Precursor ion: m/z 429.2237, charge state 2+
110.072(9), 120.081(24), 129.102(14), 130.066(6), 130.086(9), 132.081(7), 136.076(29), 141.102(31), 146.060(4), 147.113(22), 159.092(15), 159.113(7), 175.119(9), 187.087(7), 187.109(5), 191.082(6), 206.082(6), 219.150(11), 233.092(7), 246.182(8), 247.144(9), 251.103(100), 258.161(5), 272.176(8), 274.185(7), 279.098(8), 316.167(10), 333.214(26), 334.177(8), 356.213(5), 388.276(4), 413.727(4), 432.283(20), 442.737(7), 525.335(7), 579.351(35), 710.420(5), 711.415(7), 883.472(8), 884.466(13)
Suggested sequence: DYFVSVK (prob. 0.98)
Elemental formula: C41H60N8O12 | Precursor error: -0.3 ppm | Explained intensity: 65% | Backbone bonds with an ion: 5 of 6 | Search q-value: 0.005 | Organism: Bombyx mori | Observed mass: 856.433 Da | Order not shown by the fragments: D1-Y2
Interpreted peaks: {"a2": 251.103, "y5": 579.351, "immonium Y": 136.076, "y3": 333.214, "immonium F": 120.081, "y1": 147.113, "y4": 432.283, "y1-H2O": 129.102, "internal FV-CO": 219.150, "internal FVS-H2O": 316.167, "internal FV": 247.144, "y1-NH3": 130.086, "y2": 246.182, "b2": 279.098, "internal FVS": 334.177, "internal VS-CO": 159.113, "internal VS": 187.109}

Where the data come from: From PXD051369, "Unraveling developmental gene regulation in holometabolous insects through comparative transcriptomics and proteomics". Organism of origin: Bombyx mori. Experimental condition: material: whole animal; time: pupa, day 3 post-pupation; stage: pupa. The peptides result from digestion with trypsin. Run on Orbitrap Exploris 480, fragmented with HCD.